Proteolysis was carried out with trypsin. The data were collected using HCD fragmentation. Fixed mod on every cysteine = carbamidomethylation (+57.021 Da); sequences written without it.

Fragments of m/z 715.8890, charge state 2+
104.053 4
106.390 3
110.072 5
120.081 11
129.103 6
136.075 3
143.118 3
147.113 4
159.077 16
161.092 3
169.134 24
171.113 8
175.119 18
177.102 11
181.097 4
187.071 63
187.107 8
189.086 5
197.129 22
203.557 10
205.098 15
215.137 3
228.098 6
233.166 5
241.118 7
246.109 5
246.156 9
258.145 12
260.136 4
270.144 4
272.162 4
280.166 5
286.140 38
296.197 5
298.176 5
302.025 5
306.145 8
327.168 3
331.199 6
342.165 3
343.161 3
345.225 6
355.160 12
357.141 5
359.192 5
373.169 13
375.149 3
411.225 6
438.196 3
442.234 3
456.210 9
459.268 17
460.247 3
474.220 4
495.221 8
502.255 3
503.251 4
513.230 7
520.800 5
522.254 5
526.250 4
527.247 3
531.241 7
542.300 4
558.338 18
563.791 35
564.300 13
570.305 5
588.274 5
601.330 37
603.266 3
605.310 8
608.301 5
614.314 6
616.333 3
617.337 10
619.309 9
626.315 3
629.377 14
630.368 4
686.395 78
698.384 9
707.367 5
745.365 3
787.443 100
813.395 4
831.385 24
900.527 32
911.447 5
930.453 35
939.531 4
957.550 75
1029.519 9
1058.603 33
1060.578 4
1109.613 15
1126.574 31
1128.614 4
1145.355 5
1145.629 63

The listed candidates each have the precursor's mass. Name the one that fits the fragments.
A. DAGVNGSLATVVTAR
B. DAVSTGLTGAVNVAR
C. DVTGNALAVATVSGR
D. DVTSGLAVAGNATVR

Candidate B.

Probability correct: 90%
Fragment annotation:
int. AV-28	143.118
a2	159.077
int. ST-28	161.092
int. AV	171.113
y1	175.119
b2	187.071
int. VS	187.107
int. ST	189.086
int. LT-18	197.129
int. LT	215.137
int. STG-18	228.098
int. STG	246.109
y2	246.156
a3	258.145
int. TGL	272.162
b3	286.140
y3	345.225
b4-18	355.160
int. AVST	359.192
b4	373.169
b5-18	456.210
y4	459.268
b5	474.220
a6	503.251
b6-18	513.230
y11-18^2+	520.800
b6	531.241
y5	558.338
b7-18	626.315
y6	629.377
y7	686.395
precursor-17^2+	707.367
y8	787.443
y9	900.527
y10-18	939.531
y10	957.550
y11	1058.603
y12	1145.629
Further peaks fit a co-eluting peptide: GFTPVVDDPVTER, 2+, precursor 716.36. Ions: b2 205.098, b3 306.145, y5 601.330, b8 831.385, y8 930.453, y9 1029.519, y10 1126.574